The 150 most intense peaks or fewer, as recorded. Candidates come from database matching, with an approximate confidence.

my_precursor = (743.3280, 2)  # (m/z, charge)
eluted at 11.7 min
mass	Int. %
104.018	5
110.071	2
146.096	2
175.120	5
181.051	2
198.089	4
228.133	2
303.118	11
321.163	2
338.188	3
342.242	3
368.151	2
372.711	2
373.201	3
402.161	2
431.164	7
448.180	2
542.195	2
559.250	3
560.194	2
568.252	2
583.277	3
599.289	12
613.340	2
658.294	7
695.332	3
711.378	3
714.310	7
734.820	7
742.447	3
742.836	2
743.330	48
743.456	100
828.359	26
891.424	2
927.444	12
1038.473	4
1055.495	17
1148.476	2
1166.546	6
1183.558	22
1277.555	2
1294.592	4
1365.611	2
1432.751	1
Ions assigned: 175.120 is y1; 338.188 is y2; 599.289 is y4; 714.310 is y5; 828.359 is y6; 927.444 is y7; 1055.495 is y8; 1183.558 is y9; 303.118 is b2; 431.164 is b3; 658.294 is b5; 1148.476 is b9; 1038.473 is y8-NH3; 1166.546 is y9-NH3; 583.277 is y9-H2O 2+; 1294.592 is y10-NH3; 542.195 is b4-NH3; 734.820 is p-NH3 2+; 743.330 is p 2+; 228.133 is internal-QV
Putative peptide: C(pam)QQQVNDFNYR (very strong)
Mods: propionamide on C1 | Molecular formula: C62H92N20O21S | Calculated mass: 1484.6467 Da | Protein's organism: Dicentrarchus labrax | Precursor neutral mass: 1484.641 Da

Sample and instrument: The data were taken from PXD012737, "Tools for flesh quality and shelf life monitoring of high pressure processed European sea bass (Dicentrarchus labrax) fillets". The biological material was derived from Dicentrarchus labrax. Conditions of this sample: run type: pooled QC. Enzyme used for proteolysis: trypsin. Measurements were performed with TripleTOF 5600 as the instrument.